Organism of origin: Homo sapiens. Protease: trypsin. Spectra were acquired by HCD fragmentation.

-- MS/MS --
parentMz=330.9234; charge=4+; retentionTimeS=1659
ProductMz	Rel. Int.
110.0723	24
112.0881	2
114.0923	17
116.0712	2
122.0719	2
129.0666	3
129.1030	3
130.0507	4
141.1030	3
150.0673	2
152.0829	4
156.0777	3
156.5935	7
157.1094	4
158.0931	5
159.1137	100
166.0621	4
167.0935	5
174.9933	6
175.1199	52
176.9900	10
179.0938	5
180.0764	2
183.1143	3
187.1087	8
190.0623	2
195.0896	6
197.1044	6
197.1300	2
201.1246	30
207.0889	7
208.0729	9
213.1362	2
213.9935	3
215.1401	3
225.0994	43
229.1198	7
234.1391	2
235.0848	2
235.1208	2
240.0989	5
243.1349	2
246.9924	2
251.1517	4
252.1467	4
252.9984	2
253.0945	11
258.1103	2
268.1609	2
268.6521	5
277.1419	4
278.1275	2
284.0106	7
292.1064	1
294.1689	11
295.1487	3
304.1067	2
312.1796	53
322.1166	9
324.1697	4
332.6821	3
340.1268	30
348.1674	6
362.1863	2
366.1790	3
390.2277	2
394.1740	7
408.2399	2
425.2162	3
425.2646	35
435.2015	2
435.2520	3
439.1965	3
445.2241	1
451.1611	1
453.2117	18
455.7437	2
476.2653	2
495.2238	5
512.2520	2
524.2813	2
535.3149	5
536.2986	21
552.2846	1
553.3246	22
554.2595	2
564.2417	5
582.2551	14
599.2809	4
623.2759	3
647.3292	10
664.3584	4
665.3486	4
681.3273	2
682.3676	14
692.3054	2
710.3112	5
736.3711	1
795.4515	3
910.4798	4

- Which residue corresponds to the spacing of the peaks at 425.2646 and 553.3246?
  Measured gap 128.0600 versus residue mass 128.0586: a match to glutamine (Q).

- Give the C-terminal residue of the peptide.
  R (arginine).

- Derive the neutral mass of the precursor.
  Evaluating 4 × (m/z − 1.00728) gives 1319.664 Da.

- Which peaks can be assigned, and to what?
  175.1199 = y(1) +R, 312.1796 = y(2) +H, 156.5935 = y(2)(2+), 425.2646 = y(3) +L, 213.1362 = y(3)(2+), 553.3246 = y(4) +Q, 682.3676 = y(5) +E, 795.4515 = y(6) +L, 910.4798 = y(7) +D, 455.7437 = y(7)(2+), 187.1087 = b(2) +SV, 157.1094 = y(1)-H2O, 158.0931 = y(1)-NH3, 294.1689 = y(2)-H2O, 408.2399 = y(3)-NH3, 535.3149 = y(4)-H2O, 536.2986 = y(4)-NH3, 268.6521 = y(4)-NH3(2+), 664.3584 = y(5)-H2O, 332.6821 = y(5)-H2O(2+), 159.1137 = a(2), 197.1044 = internal SH-CO, 201.1246 = internal DL-CO, 207.0889 = internal SH-H2O, 215.1401 = internal LE-CO, 225.0994 = internal SH, 229.1198 = internal DL, 240.0989 = internal EQ-H2O, 243.1349 = internal LE, 251.1517 = internal LH, 253.0945 = internal HD, 258.1103 = internal EQ, 322.1166 = internal SHD-H2O, 324.1697 = internal VSH, 340.1268 = internal SHD, 366.1790 = internal HDL, 439.1965 = internal VSHD, 453.2117 = internal SHDL, 495.2238 = internal HDLE, 110.0723 = imm. H, 112.0881 = imm. R-NH3

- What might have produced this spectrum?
  1. SVSHDLEQLHR (prob. 99%)

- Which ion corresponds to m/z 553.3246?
  Peak at m/z 553.3246, assigned y(4): the last 4 residues (QLHR), charge 1+.

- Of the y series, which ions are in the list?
  y1, y2, y3, y4, y5, y6 and y7.